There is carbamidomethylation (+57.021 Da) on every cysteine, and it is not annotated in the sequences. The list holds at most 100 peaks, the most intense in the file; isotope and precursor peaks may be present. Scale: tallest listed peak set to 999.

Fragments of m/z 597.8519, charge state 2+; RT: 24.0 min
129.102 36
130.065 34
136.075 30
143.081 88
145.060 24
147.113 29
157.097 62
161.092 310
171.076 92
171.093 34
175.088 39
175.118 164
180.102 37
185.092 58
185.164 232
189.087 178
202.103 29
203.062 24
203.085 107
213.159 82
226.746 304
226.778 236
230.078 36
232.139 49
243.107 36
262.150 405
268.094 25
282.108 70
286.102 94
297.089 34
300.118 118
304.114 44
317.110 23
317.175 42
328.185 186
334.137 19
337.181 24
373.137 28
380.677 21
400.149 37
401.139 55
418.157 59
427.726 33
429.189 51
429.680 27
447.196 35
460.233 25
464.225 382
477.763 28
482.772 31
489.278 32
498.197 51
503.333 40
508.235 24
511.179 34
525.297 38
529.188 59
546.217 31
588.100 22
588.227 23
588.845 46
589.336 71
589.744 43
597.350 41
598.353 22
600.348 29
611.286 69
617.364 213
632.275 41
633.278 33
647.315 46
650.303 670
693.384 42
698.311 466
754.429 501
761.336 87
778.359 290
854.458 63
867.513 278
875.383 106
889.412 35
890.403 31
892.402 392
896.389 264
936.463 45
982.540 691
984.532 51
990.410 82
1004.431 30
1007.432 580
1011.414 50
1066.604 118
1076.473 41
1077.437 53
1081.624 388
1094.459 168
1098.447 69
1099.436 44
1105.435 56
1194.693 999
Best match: IVDLHNSLRK
Assignment confidence: firm, 99%
Modifications: none | Theoretical neutral mass: 1193.6881 Da | Matched intensity: 27% | Bonds covered: 5 of 9 | Observed mass: 1193.689 Da | Cleavage: one end was not made by the enzyme | Order not shown by the fragments: I1-V2, H5-N6, S7-R9
Ion assignments: {"1194.693": "parent", "982.540": "y8", "754.429": "y6", "867.513": "y7", "185.164": "a2", "328.185": "b3", "213.159": "b2", "589.336": "parent-NH3++", "588.845": "parent-H2O++", "503.333": "y4", "129.102": "y1-H2O", "482.772": "y8-H2O++", "147.113": "y1", "600.348": "y5-NH3"}

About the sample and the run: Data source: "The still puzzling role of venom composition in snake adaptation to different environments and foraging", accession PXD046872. Venoms from five sympatric pit viper species (Bothrocophias hyoprora, Bothrops taeniatus, Bothrops bilineatus smaragdinus, Bothrops brazili, Bothrops atrox) collected in the wild in the Amazon rainforest were compared. The aim was to see whether venom composition relates to arboreal versus terrestrial habitat or to species dispersal. Venom gland transcriptomes served as the database for shotgun proteomics of venoms pooled per species, each injected three times. Sample conditions: material: venom (pooled per species); extract: in-solution tryptic digest (FASP); setting: wild-caught, Amazon rainforest. The enzyme used for digestion was trypsin. Acquisition instrument: Orbitrap Exploris 480.